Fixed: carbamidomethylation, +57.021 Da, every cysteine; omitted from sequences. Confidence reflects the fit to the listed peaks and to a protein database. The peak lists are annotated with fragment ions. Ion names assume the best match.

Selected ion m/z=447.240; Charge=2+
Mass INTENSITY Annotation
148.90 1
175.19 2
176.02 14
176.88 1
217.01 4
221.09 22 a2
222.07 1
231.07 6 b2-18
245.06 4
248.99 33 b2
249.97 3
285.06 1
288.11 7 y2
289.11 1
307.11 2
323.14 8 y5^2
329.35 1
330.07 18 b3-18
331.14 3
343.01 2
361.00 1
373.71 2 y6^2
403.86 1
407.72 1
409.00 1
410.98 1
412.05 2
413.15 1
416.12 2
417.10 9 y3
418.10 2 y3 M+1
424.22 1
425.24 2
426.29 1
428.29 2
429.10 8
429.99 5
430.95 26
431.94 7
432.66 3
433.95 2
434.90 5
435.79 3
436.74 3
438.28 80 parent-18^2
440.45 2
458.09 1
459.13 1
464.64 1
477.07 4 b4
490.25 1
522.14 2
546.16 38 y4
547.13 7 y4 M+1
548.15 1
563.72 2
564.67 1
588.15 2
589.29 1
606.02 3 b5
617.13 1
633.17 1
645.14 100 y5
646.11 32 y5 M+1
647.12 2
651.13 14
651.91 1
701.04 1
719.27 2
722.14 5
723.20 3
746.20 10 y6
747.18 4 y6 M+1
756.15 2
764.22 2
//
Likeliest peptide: FTVEELR, probability 0.99
Mods: none
Matched intensity: 69%
Observed mass: 892.465 Da
Residues the ladder does not order: L6-R7

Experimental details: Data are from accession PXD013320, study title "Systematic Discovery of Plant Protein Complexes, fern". The specimen is from Ceratopteris richardii. Experimental condition: run type: fraction series; material: frond extract; extract: native extract, size exclusion chromatography. Proteins were cut into peptides with trypsin. Spectra were acquired on Orbitrap Fusion. The fragment scans are low resolution (about ±0.5 m/z).